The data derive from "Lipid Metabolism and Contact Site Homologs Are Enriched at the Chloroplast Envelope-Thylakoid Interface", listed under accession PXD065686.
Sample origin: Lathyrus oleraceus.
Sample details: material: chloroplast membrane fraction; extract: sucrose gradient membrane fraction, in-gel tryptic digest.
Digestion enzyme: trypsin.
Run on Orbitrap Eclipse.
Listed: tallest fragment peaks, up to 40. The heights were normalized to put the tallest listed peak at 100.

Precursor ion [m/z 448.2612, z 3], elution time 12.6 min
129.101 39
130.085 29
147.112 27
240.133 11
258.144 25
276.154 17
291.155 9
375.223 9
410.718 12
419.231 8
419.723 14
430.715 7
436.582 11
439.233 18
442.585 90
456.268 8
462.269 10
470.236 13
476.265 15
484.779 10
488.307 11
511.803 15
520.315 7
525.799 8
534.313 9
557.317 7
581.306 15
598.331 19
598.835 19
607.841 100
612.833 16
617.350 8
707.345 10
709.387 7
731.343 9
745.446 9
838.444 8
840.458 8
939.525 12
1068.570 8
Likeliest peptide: KTRPDKELVEK, secure, 99%
Precursor error: +0.1 ppm
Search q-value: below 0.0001
Source protein: Protein TIC110, chloroplastic (KIW84_021671, A0A9D5B4A8)
Residues: 670-680
Observed mass: 1341.762 Da
Matched peaks: y(1) 147.112, y(2) 276.154, y(3) 375.223, y(4) 488.307, y(5) 617.350, y(6) 745.446, y(9) 2+ 557.317, y(10) 2+ 607.841, b(5) 598.331, b(8) 2+ 484.779, b(9) 2+ 534.313, b(10) 2+ 598.835, y(1)-H2O 129.101, y(1)-NH3 130.085, y(2)-H2O 258.144, b(5)-NH3 581.306, b(5)-NH3 2+ 291.155, b(7)-NH3 838.444, b(7)-H2O 2+ 419.231, b(7)-NH3 2+ 419.723, b(8)-NH3 2+ 476.265, b(9)-NH3 2+ 525.799, p-NH3 3+ 442.585, int(TRPD) 470.236